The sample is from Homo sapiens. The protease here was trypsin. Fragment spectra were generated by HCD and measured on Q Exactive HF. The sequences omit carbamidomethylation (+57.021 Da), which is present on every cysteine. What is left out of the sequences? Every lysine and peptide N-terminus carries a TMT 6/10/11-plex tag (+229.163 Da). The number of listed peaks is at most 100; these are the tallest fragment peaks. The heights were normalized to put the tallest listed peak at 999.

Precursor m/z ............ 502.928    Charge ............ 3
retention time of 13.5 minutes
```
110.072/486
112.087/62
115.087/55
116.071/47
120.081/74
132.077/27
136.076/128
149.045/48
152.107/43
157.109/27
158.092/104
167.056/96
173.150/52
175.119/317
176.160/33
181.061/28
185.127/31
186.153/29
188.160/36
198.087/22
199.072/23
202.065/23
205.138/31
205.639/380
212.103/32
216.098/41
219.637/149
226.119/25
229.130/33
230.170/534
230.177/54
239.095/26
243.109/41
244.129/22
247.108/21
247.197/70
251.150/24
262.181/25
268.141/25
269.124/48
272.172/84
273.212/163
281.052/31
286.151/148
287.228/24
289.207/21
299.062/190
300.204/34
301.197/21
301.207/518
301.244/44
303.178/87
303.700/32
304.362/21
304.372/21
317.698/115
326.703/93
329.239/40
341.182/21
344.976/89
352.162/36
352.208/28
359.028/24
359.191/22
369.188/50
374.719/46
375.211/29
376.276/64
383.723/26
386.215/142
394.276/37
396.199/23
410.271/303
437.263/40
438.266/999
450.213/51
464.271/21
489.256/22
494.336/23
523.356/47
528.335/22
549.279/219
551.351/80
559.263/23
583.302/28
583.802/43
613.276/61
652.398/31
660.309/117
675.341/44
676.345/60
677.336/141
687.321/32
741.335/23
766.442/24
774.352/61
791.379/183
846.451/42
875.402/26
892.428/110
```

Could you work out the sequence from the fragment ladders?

The neutral mass of the precursor (m/z 502.928, 3+) is 1505.762 Da.

Reading from the C-terminal end, the y series starts at water plus a proton (19.018):
y1 175.119: +156.101 = R
y2 303.178: +128.059 = Q
y3 450.213: +147.035 = M(+15.99)
y4 613.276: +163.063 = Y
y5 741.335: +128.059 = Q
Remaining mass between the last y ion and MH+: 765.43 = residues not identified by this step

Reading the b ions from the N-terminus, with a proton (1.007) as the start:
b1 301.207: +300.200 = A with the terminal +229.16
b2 438.266: +137.059 = H
b3 551.351: +113.085 = L/I
b4 652.398: +101.047 = T
b5 766.442: +114.044 = N

Sequence matched: AHLTNQYM[Oxidation]QR (theoretical mass 1505.761 Da). The masses do not tell L from I, so that choice is not read from the ladders.

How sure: secure
Fragment annotation: 110.072 -> immonium H, 112.087 -> immonium R-NH3, 136.076 -> immonium Y, 157.109 -> y1-H2O+, 158.092 -> y1-NH3+, 175.119 -> y1+, 198.087 -> int. TN-H2O, 216.098 -> int. TN, 219.637 -> b2++, 230.170 -> whole tag, 243.109 -> int. NQ, 251.150 -> int. HL, 273.212 -> a1+, 286.151 -> y2-NH3+, 301.207 -> b1+, 303.178 -> y2+, 317.698 -> b4-H2O++, 326.703 -> b4++, 374.719 -> b5-H2O++, 375.211 -> b5-NH3++, 383.723 -> b5++, 386.215 -> y3-CH4SO+, 410.271 -> a2+, 438.266 -> b2+, 450.213 -> y3+, 523.356 -> a3+, 549.279 -> y4-CH4SO+, 551.351 -> b3+, 613.276 -> y4+, 652.398 -> b4+, 677.336 -> y5-CH4SO+, 741.335 -> y5+, 766.442 -> b5+, 791.379 -> y6-CH4SO+, 892.428 -> y7-CH4SO+